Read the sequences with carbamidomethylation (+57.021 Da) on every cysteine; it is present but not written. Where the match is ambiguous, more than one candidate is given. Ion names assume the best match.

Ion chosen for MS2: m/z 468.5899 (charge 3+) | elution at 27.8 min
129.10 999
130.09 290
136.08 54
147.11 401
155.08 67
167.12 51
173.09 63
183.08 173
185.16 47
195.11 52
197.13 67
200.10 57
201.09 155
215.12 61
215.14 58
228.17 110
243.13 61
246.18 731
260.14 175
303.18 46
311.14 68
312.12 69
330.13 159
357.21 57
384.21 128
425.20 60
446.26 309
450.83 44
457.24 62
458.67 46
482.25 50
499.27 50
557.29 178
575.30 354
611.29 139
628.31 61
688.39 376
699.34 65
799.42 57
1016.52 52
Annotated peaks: 147.11 y1; 246.18 y2; 446.26 y4; 575.30 y5; 688.39 y6; 1016.52 y9; 260.14 b2; 129.10 y1-H2O; 130.09 y1-NH3; 228.17 y2-H2O; 357.21 y3-H2O; 215.12 y4-NH3 2+; 557.29 y5-H2O; 799.42 y7-NH3; 499.27 b4-H2O; 699.34 b6-NH3; 173.09 int. EA-CO; 183.08 int. EA-H2O; 200.10 int. AQ; 201.09 int. EA; 215.14 int. LE-CO; 243.13 int. LE; 312.12 int. EAE-H2O; 330.13 int. EAE; 457.24 int. KEAQ
Best match: KMKEAQLEAEVK
Probability correct: 0.99
Other contenders: n/a
PTMs: none
Formula: C60H106N16O20S
Theoretical neutral mass: 1402.7490 Da
Precursor error: -0.8 ppm
Backbone bonds with an ion: 7 of 11
From protein: Golgi-associated PDZ and coiled-coil motif-containing protein (GOPC, Q9HD26)
Observed mass: 1402.748 Da

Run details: The material is from Homo sapiens. Tandem mass spectra were obtained by HCD.